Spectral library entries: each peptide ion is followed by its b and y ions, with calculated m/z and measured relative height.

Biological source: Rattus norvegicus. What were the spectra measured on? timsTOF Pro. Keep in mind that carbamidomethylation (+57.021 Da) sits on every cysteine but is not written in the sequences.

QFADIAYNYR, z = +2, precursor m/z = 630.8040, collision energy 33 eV
615.289 81 y4+
686.326 729 y5+
799.410 999 y6+
914.437 396 y7+
985.474 252 y8+
1132.542 315 y9+

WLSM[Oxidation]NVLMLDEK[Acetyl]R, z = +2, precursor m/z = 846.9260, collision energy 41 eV
300.171 458 b2+
345.224 458 y2+
387.203 999 b3+
474.267 221 y3+
534.238 138 b4+
589.294 436 y4+
648.281 315 b5+
702.378 414 y5+
747.349 55 b6+
833.419 706 y6+
860.433 613 b7+
946.503 679 y7+
991.474 110 b8+
1045.571 160 y8+
1104.558 127 b9+
1159.614 221 y9+
1306.649 397 y10+
1393.681 138 y11+

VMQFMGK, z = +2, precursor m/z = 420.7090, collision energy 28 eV
204.134 270 y2+
231.116 341 b2+
335.175 350 y3+
359.175 447 b3+
482.243 999 y4+
506.243 219 b4+
610.302 970 y5+
741.342 860 y6+

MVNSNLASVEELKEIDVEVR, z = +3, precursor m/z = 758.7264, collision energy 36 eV
231.116 351 b2+
274.187 333 y2+
345.159 502 b3+
403.230 129 y3+
432.191 226 b4+
494.277 608 y8++
502.298 444 y4+
546.234 493 b5+
550.819 395 y9++
615.340 275 y10++
617.325 431 y5+
659.318 404 b6+
679.862 360 y11++
729.396 435 y12++
730.409 568 y6+
772.885 315 b14++
772.912 444 y13++
808.430 440 y14++
859.452 235 y7+
864.973 182 y15++
916.456 40 b9+
921.994 453 y16++
965.510 342 y17++
1022.531 999 y18++
1045.498 107 b10+
1072.066 275 y19++
1100.631 253 y9+
1229.674 240 y10+
1358.716 191 y11+
1544.817 191 y13+

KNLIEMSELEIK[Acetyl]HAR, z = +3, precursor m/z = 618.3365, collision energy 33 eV
243.145 401 b2+
356.229 389 b3+
383.215 437 y3+
398.227 544 y6++
454.769 467 y7++
469.313 371 b4+
473.239 568 b8++
519.291 539 y8++
553.320 999 y4+
562.807 539 y9++
598.356 126 b5+
628.327 550 y10++
666.405 520 y5+
692.848 353 y11++
729.396 467 b6+
735.897 610 b12++
749.390 490 y12++
795.447 497 y6+
804.427 377 b13++
805.932 353 y13++
816.428 490 b7+
839.945 383 b14++
862.954 963 y14++
908.531 742 y7+
945.471 784 b8+
1037.574 78 y8+
1058.555 54 b9+
1124.606 263 y9+
1187.598 185 b10+
1255.646 150 y10+
1300.682 299 b11+
1384.689 233 y11+
1497.773 281 y12+

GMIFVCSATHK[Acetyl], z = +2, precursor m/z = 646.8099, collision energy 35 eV
302.153 709 b3+
326.182 765 y2+
427.230 588 y3+
449.222 379 b4+
498.267 644 y4+
548.290 169 b5+
585.299 999 y5+
745.330 935 y6+
844.398 919 y7+
991.467 846 y8+
1104.551 89 y9+
1235.591 451 y10+

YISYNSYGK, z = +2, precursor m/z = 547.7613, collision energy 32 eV
367.198 350 y3+
454.230 411 y4+
568.273 481 y5+
728.325 159 b6+
731.336 243 y6+
818.368 999 y7+
931.452 238 y8+

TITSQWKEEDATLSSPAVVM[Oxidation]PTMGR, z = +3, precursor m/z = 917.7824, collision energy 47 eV
464.229 458 y4+
537.775 859 y10++
561.281 588 y5+
609.786 570 b10++
645.304 336 b11++
695.828 663 b12++
708.317 672 y6+
717.357 990 b6+
767.392 878 y15++
807.385 625 y7+
845.452 233 b7+
906.454 560 y8+
972.981 672 b18++
974.494 187 b8+
977.491 187 y9+
1074.543 999 y10+
1161.575 93 y11+
1218.580 439 y22++
1248.608 476 y12+
1269.104 261 y23++
1390.649 93 b12+

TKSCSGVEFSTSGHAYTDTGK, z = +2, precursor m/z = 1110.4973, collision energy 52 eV
305.182 999 y3+
317.182 651 b3+
477.213 606 b4+
621.266 539 b6+
720.334 270 b7+
755.357 775 y7+
849.377 786 b8+
996.445 618 b9+
1536.675 494 b15+

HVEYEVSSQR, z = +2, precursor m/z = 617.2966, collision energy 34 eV
237.135 455 b2+
366.177 574 b3+
477.242 440 y4+
529.241 336 b4+
576.310 581 y5+
658.283 261 b5+
705.353 485 y6+
757.352 663 b6+
868.416 842 y7+
997.458 999 y8+
1096.527 507 y9+

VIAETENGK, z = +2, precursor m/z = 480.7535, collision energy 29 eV
213.160 198 b2+
284.197 102 b3+
548.267 128 y5+
677.310 497 y6+
748.347 999 y7+
861.431 119 y8+

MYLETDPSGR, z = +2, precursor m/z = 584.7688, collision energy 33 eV
295.111 699 b2+
408.195 484 b3+
416.225 760 y4+
531.252 374 y5+
537.238 325 b4+
632.300 907 y6+
753.312 239 b6+
761.342 882 y7+
874.427 999 y8+
1037.490 288 y9+